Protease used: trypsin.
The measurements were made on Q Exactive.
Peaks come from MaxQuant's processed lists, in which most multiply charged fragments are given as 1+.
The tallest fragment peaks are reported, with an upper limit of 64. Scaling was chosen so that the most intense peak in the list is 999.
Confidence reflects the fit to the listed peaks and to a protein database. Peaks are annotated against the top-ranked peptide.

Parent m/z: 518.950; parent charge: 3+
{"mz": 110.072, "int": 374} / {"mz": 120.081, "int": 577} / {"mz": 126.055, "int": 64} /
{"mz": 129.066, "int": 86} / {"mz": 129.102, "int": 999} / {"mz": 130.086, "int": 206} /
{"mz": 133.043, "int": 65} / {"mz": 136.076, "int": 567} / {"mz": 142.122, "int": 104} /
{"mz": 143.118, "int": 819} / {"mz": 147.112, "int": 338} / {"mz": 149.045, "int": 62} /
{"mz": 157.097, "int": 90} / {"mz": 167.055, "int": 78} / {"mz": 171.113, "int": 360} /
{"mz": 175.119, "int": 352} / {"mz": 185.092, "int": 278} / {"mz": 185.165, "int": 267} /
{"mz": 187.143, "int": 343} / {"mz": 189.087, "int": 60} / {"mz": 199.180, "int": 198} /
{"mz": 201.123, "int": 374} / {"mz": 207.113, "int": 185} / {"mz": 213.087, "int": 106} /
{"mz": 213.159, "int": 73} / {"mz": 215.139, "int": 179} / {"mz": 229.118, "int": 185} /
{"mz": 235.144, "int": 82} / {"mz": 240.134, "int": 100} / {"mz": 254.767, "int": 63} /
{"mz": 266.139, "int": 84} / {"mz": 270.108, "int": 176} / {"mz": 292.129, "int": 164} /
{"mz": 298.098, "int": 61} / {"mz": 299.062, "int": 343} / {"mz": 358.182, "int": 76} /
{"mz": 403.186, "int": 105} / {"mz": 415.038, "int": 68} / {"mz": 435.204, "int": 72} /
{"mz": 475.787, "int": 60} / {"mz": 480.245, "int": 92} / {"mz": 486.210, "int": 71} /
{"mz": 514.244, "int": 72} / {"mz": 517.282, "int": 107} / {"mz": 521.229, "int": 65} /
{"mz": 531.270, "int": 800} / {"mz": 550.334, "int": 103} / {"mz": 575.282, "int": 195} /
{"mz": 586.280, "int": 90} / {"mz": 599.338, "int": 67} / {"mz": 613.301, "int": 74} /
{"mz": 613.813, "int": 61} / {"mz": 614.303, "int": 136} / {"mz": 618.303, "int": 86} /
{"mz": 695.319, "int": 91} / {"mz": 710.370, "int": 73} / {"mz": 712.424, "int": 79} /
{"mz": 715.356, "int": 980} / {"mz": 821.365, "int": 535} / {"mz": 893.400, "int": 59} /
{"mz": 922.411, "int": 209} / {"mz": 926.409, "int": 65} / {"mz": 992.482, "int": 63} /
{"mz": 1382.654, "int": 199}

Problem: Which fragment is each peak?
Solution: {"175.12": "y1 +R", "531.27": "y4 +PVC[+57.0215]", "266.14": "y4²⁺", "618.30": "y5 +S", "715.36": "y6 +P", "358.18": "y6²⁺", "599.34": "b5", "712.42": "b6 +L", "514.24": "y4-NH3", "199.18": "a2", "133.04": "immonium C(cam)"}

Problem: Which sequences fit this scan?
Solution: ILKEDLQPSPVC[+57.0215]R [0.99]

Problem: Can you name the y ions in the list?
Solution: y1, y4, y5 and y6.

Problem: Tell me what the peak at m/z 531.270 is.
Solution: At m/z 531.270: y4, corresponding to the last 4 residues (PVCR), charge 1+.